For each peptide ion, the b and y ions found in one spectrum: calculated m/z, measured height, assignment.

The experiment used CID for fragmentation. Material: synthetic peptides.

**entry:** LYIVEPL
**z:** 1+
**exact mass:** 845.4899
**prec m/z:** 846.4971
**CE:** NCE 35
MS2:
(277.155,5) "b2" / (358.197,4) "y3" / (390.239,5) "b3" / (457.266,4) "y4" / (489.307,5) "b4"
(570.350,2) "y5" / (618.350,100) "b5" / (715.403,4) "b6"
END

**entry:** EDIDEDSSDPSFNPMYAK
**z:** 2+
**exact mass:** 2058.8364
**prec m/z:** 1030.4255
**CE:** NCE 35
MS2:
(381.213,5) "y3" / (473.188,2) "b4" / (512.254,1) "y4" / (602.230,4) "b5" / (609.307,36) "y5"
(717.257,5) "b6" / (723.349,29) "y6" / (804.289,5) "b7" / (851.849,2) "y15++" / (870.418,6) "y7"
(891.321,7) "b8" / (908.391,5) "y16++" / (957.450,4) "y8" / (965.904,1) "y17++" / (1006.348,56) "b9"
(1054.503,100) "y9" / (1103.401,1) "b10" / (1169.530,23) "y10" / (1190.433,3) "b11" / (1256.562,17) "y11"
(1337.502,13) "b12" / (1343.594,17) "y12" / (1451.544,18) "b13" / (1458.621,8) "y13" / (1587.663,3) "y14"
(1679.638,3) "b15" / (1702.690,3) "y15" / (1842.701,5) "b16" / (1913.738,2) "b17"
END

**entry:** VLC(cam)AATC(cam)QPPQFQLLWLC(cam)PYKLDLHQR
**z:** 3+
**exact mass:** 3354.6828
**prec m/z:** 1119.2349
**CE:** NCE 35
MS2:
(515.265,2) "b5" / (553.320,3) "y4" / (585.325,1) "y9++" / (616.312,1) "b6" / (665.340,2) "y10++"
(721.882,2) "y11++" / (814.922,3) "y12++" / (871.464,1) "y13++" / (904.402,5) "b8" / (928.006,1) "y14++"
(1065.569,2) "y16++" / (1098.507,1) "b10" / (1169.643,2) "y9" / (1178.125,6) "y18++" / (1226.566,100) "b11"
(1290.681,11) "y20++" / (1329.673,2) "y10" / (1370.696,18) "y21++" / (1421.220,23) "y22++" / (1456.739,11) "y23++"
(1492.257,7) "y24++" / (1572.272,2) "y25++"
END

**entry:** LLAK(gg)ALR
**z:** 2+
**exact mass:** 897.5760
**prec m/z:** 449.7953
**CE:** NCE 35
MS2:
(175.119,10) "y1" / (227.175,29) "b2" / (288.203,14) "y2" / (298.213,6) "b3" / (301.193,1) "y4++"
(336.711,48) "y5++" / (359.240,20) "y3" / (393.253,29) "y6++" / (540.350,11) "b4" / (601.378,20) "y4"
(611.388,10) "b5" / (672.415,100) "y5" / (724.472,14) "b6" / (785.499,4) "y6"
END

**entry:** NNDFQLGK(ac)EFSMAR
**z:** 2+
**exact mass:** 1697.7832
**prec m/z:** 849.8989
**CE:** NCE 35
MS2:
(246.156,2) "y2" / (344.120,9) "b3" / (377.197,9) "y3" / (464.229,24) "y4" / (491.188,7) "b4"
(604.808,3) "y10++" / (611.297,24) "y5" / (618.288,2) "b10++" / (619.247,11) "b5" / (661.804,1) "b11++"
(678.342,7) "y11++" / (727.324,1) "b12++" / (732.331,25) "b6" / (735.856,4) "y12++" / (740.340,39) "y6"
(789.353,4) "b7" / (792.877,5) "y13++" / (910.445,15) "y7" / (959.458,11) "b8" / (967.467,100) "y8"
(1080.551,55) "y9" / (1088.501,10) "b9" / (1208.609,28) "y10" / (1235.569,11) "b10" / (1322.601,5) "b11"
(1355.678,14) "y11" / (1453.642,4) "b12" / (1470.705,9) "y12" / (1524.679,5) "b13"
END

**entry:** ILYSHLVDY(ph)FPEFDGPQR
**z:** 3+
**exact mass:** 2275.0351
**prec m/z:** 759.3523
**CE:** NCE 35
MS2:
(227.175,3) "b2" / (360.177,1) "y6++" / (400.230,5) "y3" / (457.252,32) "y4" / (471.258,7) "b8++"
(473.225,90) "y8++" / (546.759,11) "y9++" / (572.279,22) "y5" / (592.773,56) "b9++" / (614.330,2) "b5"
(666.307,36) "b10++" / (668.274,6) "y10++" / (714.834,8) "b11++" / (719.347,32) "y6" / (725.787,16) "y11++"
(727.414,16) "b6" / (775.322,1) "y12++" / (779.355,16) "b12++" / (826.482,8) "b7" / (831.864,4) "y13++"
(848.390,16) "y7" / (852.889,18) "b13++" / (900.393,1) "y14++" / (910.403,33) "b14++" / (938.913,10) "b15++"
(941.509,8) "b8" / (943.909,1) "y15++" / (945.442,100) "y8" / (1025.441,11) "y16++" / (1051.469,11) "b17++"
(1081.983,1) "y17++" / (1092.511,5) "y9" / (1184.539,37) "b9" / (1331.607,57) "b10"
END

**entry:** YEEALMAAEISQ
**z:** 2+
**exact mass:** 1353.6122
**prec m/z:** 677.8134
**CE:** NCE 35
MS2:
(234.108,13) "y2" / (293.113,1) "b2" / (347.193,12) "y3" / (422.156,3) "b3" / (476.235,48) "y4"
(493.193,5) "b4" / (547.272,64) "y5" / (606.277,29) "b5" / (618.309,100) "y6" / (737.317,84) "b6"
(749.350,36) "y7" / (808.355,58) "b7" / (862.434,8) "y8" / (879.392,69) "b8" / (933.471,4) "y9"
(1008.434,27) "b9" / (1062.514,1) "y10" / (1121.518,26) "b10" / (1208.550,13) "b11"
END

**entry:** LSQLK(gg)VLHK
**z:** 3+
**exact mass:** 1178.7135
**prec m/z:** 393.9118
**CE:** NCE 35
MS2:
(147.113,2) "y1" / (201.123,6) "b2" / (284.172,2) "y2" / (329.182,2) "b3" / (342.706,2) "b5++"
(369.735,8) "y5++" / (426.277,6) "y6++" / (442.266,2) "b4" / (490.306,18) "y7++" / (496.324,4) "y4"
(517.311,3) "b8++" / (533.822,100) "y8++"
END

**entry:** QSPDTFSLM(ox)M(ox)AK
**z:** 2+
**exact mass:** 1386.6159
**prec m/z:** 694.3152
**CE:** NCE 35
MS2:
(216.098,3) "b2" / (365.185,6) "y3" / (512.221,38) "y4" / (586.770,100) "y10++" / (625.305,16) "y5"
(630.286,6) "y11++" / (676.294,22) "b6" / (712.337,69) "y6" / (859.405,31) "y7" / (960.453,16) "y8"
(1172.533,38) "y10"
END

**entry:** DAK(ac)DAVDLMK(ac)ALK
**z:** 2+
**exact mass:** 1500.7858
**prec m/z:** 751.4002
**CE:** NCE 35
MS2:
(260.197,5) "y2" / (331.234,17) "y3" / (357.177,34) "b3" / (373.236,2) "y6++" / (472.204,12) "b4"
(501.340,45) "y4" / (543.241,27) "b5" / (621.805,3) "b11++" / (632.380,32) "y5" / (642.309,47) "b6"
(658.368,56) "y11++" / (678.347,1) "b12++" / (693.887,3) "y12++" / (745.464,12) "y6" / (860.491,100) "y7"
(870.420,24) "b8" / (959.559,53) "y8" / (1001.461,32) "b9" / (1030.597,31) "y9" / (1145.623,72) "y10"
(1171.566,27) "b10" / (1242.604,17) "b11" / (1355.688,59) "b12"
END

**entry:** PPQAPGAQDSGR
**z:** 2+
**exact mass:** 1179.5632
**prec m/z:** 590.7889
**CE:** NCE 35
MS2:
(175.119,2) "y1" / (195.113,2) "b2" / (319.172,44) "y3" / (323.171,14) "b3" / (394.208,58) "b4"
(429.707,3) "y9++" / (434.199,3) "y4" / (491.261,1) "b5" / (493.736,3) "y10++" / (542.263,72) "y11++"
(548.283,2) "b6" / (562.258,4) "y5" / (619.320,2) "b7" / (633.295,3) "y6" / (690.317,9) "y7"
(747.378,2) "b8" / (787.369,100) "y8" / (858.406,33) "y9" / (862.405,49) "b9" / (986.465,9) "y10"
(1006.459,1) "b11" / (1083.518,7) "y11"
END